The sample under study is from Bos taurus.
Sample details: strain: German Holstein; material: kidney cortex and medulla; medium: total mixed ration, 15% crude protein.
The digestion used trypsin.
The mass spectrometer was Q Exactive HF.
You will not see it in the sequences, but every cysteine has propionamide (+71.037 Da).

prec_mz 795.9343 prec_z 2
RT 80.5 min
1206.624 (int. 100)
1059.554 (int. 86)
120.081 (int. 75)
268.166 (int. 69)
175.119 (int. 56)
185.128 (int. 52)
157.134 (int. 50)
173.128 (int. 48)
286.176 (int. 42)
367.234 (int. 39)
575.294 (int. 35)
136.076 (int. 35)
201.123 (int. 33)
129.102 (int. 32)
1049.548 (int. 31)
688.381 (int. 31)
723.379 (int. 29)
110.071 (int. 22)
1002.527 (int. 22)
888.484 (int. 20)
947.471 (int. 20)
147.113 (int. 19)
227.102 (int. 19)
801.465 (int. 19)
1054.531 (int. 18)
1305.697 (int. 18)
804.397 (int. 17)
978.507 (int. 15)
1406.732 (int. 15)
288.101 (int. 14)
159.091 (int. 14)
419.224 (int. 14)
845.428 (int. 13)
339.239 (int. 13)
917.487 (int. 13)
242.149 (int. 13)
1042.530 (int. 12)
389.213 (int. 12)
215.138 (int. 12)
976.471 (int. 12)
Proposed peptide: AITVFGNSIIWVDR (0.99)
Calculated monoisotopic mass: 1589.8566 Da | Mass error: -1.6 ppm | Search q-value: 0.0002 | Taxon: Bos taurus | Neutral mass: 1589.854 Da | Cleavage: one end was not made by the enzyme | Order not fixed by the main ion series: A1-I2, V12-D13
Fragment assignments:
175.12: y1
389.21: y3
575.29: y4
688.38: y5
801.47: y6
888.48: y7
1002.53: y8
1059.55: y9
1206.62: y10
1305.70: y11
1406.73: y12
185.13: b2
286.18: b3
1042.53: y9-NH3
268.17: b3-H2O
367.23: b4-H2O
157.13: a2
173.13: int. TV-CO
201.12: int. TV
215.14: int. IT
120.08: imm F
159.09: imm W